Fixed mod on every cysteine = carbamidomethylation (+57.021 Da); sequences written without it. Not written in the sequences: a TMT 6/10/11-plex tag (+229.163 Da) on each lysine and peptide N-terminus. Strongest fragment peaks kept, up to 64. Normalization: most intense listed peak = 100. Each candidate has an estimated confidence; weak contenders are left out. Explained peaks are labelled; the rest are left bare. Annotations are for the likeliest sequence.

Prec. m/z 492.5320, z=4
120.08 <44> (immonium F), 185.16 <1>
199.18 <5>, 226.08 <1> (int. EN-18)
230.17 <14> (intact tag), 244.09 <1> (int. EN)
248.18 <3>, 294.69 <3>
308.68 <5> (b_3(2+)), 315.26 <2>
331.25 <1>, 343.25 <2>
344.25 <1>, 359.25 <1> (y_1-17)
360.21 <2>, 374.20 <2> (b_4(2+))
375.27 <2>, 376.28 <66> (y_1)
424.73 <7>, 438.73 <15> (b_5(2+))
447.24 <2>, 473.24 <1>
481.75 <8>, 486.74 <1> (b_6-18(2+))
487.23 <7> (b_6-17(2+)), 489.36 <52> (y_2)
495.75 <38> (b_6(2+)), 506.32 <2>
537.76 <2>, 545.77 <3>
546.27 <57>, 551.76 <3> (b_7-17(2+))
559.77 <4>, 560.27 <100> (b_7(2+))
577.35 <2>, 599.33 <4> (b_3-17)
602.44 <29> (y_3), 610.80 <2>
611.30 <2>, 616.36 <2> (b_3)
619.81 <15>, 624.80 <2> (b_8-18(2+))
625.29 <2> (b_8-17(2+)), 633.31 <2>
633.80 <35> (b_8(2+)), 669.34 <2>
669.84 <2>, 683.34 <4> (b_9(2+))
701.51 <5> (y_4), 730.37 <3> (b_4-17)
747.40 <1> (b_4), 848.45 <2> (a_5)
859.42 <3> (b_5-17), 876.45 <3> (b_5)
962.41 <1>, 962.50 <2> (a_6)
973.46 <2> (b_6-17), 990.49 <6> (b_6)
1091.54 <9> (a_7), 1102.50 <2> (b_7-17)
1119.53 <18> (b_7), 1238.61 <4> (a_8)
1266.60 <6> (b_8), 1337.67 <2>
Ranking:
  RTEMENEFVLIK | 0.99
Modified residues: only the fixed ones
Calculated mass: 1966.0963 Da
Mass error: +1.3 ppm
Matched intensity: 78%
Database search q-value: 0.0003

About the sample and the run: Source organism: Homo sapiens. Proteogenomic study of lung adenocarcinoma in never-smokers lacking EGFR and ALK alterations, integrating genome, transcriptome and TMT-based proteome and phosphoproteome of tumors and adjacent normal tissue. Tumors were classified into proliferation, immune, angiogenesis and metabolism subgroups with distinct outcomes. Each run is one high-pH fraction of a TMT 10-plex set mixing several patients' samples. The sample: material: lung tissue; clinical group: never-smoker lung adenocarcinoma without EGFR or ALK alteration; extract: tryptic peptides, high-pH reversed-phase fraction, global proteome; fraction: 15. Proteins were subjected to digestion with trypsin. Spectra were recorded on Q Exactive using HCD fragmentation.